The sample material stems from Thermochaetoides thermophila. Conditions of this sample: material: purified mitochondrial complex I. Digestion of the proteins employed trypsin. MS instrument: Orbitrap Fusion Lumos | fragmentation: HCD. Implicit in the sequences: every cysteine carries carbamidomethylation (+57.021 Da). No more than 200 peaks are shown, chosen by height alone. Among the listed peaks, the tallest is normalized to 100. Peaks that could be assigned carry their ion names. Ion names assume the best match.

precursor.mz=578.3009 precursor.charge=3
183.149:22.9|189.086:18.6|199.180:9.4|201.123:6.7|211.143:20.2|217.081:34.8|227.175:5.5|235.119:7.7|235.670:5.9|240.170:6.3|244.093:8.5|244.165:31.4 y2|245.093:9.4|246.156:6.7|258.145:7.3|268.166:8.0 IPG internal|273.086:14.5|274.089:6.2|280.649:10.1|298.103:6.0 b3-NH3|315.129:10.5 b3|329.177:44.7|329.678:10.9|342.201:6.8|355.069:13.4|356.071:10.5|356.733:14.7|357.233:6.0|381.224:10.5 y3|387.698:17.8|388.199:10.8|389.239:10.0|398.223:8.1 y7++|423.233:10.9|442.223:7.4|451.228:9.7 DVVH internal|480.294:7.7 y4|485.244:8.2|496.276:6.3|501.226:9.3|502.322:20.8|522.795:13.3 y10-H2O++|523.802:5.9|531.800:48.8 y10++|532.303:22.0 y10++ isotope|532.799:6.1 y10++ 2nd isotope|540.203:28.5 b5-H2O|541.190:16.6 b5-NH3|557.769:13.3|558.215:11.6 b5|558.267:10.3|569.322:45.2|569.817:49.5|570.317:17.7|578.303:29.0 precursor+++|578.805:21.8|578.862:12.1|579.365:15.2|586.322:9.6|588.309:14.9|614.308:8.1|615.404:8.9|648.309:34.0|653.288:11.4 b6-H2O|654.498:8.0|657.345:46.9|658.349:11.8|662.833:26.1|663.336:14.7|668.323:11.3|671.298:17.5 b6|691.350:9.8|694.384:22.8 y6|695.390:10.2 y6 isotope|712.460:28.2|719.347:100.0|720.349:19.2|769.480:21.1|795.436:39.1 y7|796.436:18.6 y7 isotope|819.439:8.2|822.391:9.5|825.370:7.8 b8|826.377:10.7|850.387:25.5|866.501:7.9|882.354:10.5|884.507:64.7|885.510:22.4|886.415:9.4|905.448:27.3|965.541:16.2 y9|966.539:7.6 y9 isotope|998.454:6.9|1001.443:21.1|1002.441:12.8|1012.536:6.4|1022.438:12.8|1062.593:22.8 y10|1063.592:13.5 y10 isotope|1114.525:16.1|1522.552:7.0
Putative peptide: QGEQDIPGLTDVVHPK 99%
Formula: C75H121N21O26
Mass error: +1.0 ppm
Matched intensity: 27%
Backbone bonds with an ion: 10 of 15
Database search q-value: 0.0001
Source protein: 40S ribosomal protein S6 (CTHT_0005340, G0RY43)
Position in protein: 116-131
Organism: Chaetomium thermophilum
Neutral mass: 1731.881 Da
Stretches of unproven order: Q1-E3, Q4-D5, D11-V12, P15-K16